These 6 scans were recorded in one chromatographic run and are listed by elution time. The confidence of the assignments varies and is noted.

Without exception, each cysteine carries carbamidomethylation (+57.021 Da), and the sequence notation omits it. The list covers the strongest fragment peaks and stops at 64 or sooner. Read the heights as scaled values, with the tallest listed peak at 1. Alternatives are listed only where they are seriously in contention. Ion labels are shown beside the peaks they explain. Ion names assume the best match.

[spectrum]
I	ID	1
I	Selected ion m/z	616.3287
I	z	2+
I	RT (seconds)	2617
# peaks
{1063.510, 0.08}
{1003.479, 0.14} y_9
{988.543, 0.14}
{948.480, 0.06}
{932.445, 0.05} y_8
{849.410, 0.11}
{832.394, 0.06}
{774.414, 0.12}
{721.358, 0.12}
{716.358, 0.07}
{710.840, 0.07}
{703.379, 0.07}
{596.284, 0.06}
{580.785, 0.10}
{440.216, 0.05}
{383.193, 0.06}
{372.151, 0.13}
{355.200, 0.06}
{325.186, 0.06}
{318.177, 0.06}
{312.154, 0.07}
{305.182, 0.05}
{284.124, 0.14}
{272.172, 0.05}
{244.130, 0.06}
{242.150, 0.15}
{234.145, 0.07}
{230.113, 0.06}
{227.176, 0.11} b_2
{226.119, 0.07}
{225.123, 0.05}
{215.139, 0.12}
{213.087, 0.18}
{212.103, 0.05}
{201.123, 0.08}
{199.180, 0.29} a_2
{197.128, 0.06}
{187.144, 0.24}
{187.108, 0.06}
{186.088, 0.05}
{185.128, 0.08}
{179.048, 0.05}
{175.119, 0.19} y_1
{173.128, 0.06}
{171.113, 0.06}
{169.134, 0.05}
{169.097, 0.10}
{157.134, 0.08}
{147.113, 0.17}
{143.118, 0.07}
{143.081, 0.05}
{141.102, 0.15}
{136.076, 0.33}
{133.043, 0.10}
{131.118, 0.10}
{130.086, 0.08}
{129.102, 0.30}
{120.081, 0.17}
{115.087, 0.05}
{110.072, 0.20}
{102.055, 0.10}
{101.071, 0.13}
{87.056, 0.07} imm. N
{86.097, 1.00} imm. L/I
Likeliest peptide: IIANSINDVDR picked at isotope +2
Probability: 0.40
Runners-up: another sequence or form (0.60)

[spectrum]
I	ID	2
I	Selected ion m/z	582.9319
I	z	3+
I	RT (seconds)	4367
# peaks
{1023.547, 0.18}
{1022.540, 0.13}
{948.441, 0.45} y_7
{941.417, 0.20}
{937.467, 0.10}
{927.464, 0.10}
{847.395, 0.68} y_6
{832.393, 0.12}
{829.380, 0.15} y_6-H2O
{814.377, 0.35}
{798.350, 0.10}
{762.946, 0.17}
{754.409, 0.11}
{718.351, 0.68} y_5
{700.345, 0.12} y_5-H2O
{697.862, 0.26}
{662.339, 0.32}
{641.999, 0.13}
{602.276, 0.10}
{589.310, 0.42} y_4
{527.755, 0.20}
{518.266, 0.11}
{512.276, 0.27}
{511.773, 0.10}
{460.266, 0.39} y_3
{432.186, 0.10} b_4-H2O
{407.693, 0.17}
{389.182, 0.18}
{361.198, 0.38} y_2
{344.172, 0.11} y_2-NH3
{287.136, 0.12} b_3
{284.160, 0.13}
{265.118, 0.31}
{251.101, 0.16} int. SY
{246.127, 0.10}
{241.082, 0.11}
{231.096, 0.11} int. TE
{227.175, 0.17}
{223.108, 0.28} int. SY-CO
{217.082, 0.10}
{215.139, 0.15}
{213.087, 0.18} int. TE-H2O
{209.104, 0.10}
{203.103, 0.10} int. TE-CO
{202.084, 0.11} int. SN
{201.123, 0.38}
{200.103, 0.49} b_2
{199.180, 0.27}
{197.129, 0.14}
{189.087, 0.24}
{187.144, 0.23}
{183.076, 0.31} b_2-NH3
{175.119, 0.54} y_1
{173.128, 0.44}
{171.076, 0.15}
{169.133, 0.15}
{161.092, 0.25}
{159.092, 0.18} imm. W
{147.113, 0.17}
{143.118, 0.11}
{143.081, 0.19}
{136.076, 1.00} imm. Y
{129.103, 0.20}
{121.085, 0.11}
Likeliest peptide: AQSYSNFTEEEVWR picked at isotope +1
Probability: 0.99

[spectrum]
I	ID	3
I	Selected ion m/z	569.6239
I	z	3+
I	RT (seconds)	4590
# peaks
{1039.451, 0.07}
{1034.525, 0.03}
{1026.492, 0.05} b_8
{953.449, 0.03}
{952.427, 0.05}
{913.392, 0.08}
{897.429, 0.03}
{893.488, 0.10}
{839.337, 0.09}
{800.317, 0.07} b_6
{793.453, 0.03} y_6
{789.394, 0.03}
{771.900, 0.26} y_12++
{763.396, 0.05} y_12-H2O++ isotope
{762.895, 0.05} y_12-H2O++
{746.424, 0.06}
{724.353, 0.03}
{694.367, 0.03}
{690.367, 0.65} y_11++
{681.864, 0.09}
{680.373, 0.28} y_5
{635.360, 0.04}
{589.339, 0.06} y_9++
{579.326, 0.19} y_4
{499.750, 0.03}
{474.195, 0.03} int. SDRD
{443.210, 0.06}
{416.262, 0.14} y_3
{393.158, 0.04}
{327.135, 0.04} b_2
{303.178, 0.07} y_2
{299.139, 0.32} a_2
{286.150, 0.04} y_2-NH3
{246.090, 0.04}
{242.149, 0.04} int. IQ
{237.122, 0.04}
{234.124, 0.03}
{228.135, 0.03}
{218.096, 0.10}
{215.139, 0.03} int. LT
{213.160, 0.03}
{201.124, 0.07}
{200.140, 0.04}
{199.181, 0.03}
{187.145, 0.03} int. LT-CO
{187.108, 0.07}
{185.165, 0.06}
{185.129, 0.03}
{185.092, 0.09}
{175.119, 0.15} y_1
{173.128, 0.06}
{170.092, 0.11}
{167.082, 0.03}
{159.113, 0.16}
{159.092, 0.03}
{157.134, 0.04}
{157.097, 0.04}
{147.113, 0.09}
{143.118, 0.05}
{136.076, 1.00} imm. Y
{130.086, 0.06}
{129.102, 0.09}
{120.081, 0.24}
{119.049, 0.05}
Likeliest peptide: YYSDRDLLTYIQR picked at isotope +1
Probability: 0.99

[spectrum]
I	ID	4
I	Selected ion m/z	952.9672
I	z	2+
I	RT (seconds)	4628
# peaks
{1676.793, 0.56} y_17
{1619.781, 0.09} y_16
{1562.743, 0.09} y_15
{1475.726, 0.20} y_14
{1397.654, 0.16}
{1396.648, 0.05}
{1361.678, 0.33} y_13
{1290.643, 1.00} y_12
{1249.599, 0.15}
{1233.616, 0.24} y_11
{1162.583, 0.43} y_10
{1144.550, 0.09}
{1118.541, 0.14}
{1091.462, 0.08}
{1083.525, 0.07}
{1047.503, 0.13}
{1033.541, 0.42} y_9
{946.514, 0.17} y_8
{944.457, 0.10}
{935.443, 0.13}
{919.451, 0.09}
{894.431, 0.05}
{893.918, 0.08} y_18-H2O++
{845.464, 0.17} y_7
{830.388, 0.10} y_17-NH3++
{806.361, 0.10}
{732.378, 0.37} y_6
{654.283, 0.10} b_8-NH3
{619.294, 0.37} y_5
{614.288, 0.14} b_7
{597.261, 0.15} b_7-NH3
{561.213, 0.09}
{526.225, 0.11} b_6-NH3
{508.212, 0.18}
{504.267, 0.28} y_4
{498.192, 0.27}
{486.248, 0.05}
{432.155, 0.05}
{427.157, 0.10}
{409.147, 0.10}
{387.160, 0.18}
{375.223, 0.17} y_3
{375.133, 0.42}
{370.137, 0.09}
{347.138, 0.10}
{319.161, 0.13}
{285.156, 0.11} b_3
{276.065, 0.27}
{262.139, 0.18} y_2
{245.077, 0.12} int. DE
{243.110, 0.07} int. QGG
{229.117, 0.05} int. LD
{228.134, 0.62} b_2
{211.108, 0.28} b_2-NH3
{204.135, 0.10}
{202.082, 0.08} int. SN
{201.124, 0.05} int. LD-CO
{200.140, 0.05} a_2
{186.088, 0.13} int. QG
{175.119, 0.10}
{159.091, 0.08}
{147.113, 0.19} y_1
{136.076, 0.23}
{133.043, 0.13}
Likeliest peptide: VQGGSNAGAESTLLDELDK picked at isotope +1
Probability: 0.99

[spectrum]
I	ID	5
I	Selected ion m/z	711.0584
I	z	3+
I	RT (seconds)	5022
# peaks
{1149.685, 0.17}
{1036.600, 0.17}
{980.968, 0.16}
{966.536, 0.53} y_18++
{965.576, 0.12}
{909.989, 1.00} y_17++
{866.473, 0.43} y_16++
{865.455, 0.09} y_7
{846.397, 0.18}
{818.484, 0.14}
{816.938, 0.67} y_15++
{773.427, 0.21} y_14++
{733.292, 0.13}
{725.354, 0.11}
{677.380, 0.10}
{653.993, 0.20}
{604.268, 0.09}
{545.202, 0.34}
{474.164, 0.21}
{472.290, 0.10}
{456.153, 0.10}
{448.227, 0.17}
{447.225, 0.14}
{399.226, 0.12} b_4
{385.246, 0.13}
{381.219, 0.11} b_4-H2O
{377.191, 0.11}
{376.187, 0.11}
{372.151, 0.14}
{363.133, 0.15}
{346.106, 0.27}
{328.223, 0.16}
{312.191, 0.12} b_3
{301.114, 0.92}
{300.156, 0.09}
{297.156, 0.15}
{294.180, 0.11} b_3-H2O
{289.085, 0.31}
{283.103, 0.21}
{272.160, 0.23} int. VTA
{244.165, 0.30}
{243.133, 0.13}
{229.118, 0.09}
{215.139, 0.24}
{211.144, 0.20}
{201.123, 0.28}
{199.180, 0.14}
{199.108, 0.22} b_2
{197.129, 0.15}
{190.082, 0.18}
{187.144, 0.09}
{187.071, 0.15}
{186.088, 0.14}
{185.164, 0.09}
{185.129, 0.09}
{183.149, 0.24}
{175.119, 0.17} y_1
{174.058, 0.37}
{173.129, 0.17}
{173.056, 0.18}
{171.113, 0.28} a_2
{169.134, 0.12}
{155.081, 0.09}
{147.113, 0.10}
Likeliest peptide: TPLSVSGTRPLGVTAEELFR picked at isotope +1
Probability: 0.90

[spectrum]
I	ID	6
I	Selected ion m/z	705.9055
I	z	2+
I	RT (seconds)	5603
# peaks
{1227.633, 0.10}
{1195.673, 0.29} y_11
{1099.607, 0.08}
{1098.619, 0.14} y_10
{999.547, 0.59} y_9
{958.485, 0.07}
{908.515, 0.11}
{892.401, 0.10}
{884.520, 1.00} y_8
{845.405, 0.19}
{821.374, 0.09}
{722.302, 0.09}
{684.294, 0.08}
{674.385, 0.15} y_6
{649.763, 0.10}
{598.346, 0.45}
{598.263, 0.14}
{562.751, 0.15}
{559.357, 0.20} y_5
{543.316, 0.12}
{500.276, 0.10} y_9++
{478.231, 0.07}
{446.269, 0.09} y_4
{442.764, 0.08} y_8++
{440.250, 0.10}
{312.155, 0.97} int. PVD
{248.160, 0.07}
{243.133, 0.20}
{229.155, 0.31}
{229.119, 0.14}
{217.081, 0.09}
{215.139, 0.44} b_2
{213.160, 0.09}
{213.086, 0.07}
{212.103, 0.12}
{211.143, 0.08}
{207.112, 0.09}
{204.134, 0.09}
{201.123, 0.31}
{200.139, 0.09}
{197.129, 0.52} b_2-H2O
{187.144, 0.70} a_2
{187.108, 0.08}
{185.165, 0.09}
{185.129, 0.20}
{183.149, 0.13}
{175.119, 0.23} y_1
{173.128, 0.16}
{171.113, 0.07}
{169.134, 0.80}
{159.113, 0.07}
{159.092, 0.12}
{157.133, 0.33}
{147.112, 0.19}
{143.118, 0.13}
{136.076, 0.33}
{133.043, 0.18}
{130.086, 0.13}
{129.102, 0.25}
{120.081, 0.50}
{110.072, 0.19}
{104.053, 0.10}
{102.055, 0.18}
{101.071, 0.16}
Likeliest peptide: TLPVDPIDLALSR picked at isotope +1
Probability: 0.99

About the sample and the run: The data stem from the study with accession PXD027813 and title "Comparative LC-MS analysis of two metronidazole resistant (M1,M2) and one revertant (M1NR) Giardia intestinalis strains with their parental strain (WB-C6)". The sample was obtained from Giardia lamblia ATCC 50803. The sample: material: trophozoite cells; medium: TYI-S-33; strain: WB-C6; genotype: parental, metronidazole sensitive. The peptides result from digestion with trypsin. Fragmentation: HCD; instrument: Q Exactive Plus.